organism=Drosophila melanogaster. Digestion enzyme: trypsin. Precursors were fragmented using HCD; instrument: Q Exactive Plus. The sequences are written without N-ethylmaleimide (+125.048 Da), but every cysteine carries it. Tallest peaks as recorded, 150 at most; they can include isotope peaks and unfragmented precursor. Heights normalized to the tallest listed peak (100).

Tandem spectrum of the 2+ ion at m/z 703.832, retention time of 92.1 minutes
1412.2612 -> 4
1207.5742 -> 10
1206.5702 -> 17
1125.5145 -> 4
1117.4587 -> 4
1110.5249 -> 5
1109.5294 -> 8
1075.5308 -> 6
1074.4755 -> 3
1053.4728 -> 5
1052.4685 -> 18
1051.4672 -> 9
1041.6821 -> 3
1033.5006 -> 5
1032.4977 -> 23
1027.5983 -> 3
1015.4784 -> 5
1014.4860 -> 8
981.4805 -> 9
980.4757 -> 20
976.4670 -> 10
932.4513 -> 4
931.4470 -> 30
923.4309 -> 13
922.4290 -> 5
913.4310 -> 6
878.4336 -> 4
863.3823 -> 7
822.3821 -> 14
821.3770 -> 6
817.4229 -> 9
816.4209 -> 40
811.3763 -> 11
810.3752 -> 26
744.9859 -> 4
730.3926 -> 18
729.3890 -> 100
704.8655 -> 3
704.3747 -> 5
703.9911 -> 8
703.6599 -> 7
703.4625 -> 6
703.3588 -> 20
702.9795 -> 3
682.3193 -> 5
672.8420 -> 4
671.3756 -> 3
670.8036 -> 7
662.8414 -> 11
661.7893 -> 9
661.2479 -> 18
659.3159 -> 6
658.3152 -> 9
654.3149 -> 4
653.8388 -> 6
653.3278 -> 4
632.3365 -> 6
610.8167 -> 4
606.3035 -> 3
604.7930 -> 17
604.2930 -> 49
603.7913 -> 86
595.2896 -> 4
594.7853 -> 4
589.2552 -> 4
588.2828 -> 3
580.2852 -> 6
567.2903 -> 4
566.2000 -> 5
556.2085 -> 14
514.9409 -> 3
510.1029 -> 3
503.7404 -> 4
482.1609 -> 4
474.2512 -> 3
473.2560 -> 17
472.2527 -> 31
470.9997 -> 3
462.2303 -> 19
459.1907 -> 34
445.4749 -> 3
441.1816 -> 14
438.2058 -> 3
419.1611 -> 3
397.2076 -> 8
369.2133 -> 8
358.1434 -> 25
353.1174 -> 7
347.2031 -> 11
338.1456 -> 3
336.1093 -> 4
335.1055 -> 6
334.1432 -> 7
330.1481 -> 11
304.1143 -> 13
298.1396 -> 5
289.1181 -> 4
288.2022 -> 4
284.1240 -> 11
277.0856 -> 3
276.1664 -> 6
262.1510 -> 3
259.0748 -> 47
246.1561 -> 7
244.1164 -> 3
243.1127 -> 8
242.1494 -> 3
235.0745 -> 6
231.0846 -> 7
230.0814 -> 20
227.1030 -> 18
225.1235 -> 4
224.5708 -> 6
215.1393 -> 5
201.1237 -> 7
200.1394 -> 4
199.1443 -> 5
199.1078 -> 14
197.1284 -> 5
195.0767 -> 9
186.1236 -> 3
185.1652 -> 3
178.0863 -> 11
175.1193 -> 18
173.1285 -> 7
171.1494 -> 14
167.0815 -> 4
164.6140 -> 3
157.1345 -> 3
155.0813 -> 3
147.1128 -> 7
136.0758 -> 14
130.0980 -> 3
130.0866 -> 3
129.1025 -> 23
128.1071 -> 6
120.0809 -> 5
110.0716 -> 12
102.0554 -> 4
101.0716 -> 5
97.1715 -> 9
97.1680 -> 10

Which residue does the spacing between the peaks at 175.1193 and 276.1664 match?
Observed difference: 101.0471. Matching residue: threonine (T). Residue mass: 101.0477.

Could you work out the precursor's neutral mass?
Multiplying (m/z − 1.00728) by 2 gives a neutral mass of 1405.649 Da.

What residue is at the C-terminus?
R, arginine.

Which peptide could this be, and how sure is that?
1) QM[Oxidation]VTDSPGLDATR (99%)

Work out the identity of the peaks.
101.07 (a1), 175.12 (y1), 259.07 (b2-17), 276.17 (y2), 304.11 (int. TDS), 347.20 (y3), 358.14 (b3-17), 459.19 (b4-17), 462.23 (y4), 632.34 (y6), 661.25 (b6-17), 729.39 (y7), 730.39 (y7+i), 816.42 (y8), 817.42 (y8+i), 913.43 (y9-18), 931.45 (y9), 932.45 (y9+i), 1014.49 (y10-18), 1032.50 (y10), 1033.50 (y10+i)

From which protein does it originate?
Probable ubiquitin carboxyl-terminal hydrolase FAF (faf, P55824), residues 705 to 717.

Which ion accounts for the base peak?
The peak at m/z 729.3890 is the ion y7, which here means the last 7 residues (PGLDATR), charge 1+.

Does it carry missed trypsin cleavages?
None.